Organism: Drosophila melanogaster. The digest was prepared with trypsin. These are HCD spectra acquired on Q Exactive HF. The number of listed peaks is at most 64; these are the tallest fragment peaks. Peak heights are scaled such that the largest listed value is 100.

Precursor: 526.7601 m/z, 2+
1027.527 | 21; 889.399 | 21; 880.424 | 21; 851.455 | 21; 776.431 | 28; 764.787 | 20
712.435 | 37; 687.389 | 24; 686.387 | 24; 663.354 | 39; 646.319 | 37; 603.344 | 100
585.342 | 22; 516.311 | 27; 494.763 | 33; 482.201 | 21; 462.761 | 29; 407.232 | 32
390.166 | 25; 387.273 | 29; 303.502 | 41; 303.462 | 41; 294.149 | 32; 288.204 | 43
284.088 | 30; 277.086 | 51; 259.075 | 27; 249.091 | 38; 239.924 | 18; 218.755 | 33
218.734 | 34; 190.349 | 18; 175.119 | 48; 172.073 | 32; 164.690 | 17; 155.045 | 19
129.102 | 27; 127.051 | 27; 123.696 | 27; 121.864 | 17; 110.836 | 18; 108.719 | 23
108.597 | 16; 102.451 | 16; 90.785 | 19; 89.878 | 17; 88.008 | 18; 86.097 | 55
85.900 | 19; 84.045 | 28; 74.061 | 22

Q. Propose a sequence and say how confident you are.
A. M[+15.9949]EIQQIM[+15.9949]K (confidence 0.99)

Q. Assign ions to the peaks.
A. 294.149 -> y2; 407.232 -> y3; 663.354 -> y5; 776.431 -> y6; 277.086 -> b2; 390.166 -> b3; 129.102 -> y1-H2O; 646.319 -> y5-NH3; 712.435 -> y6-CH4SO; 259.075 -> b2-H2O; 249.091 -> a2; 494.763 -> precursor-CH4SO++; 84.045 -> imm(E-H2O); 86.097 -> imm(L/I)